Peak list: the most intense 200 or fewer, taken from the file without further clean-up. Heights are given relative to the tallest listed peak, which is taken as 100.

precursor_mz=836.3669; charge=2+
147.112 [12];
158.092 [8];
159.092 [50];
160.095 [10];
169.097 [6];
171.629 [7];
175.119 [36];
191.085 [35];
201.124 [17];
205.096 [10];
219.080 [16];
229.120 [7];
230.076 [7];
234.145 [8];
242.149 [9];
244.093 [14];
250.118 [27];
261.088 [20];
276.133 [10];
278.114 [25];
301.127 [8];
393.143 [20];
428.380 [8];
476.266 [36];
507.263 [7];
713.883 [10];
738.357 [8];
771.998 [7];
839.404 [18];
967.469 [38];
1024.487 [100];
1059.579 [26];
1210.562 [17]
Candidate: SMENWGGATFDVAMR (very high)
Modified residues: none | Calculated monoisotopic mass: 1670.7181 Da | Matched intensity: 65% | Backbone bonds with an ion: 8 of 14 | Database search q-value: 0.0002 | Precursor neutral mass: 1670.719 Da | Order not fixed by the main ion series: S1-M2, E3-N4, G7-A8, F10-D11, V12-M14
Explained peaks: 158.092 y1-NH3, 159.092 immonium W, 160.095 immonium W isotope, 175.119 y1, 191.085 a2, 219.080 b2, 244.093 internal EN, 261.088 internal ME, 301.127 internal NW, 476.266 y4, 738.357 y6, 839.404 y7, 967.469 y9, 1024.487 y10, 1210.562 y11

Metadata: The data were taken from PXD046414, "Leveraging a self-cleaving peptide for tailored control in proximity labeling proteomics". Sample: Homo sapiens. Sample conditions: material: cells; extract: streptavidin pull-down of biotinylated proteins. Proteins were subjected to digestion with trypsin. Instrument for these spectra: Q Exactive HF. Processing: isotope clusters collapsed and converted to charge 1; other peaks left as measured.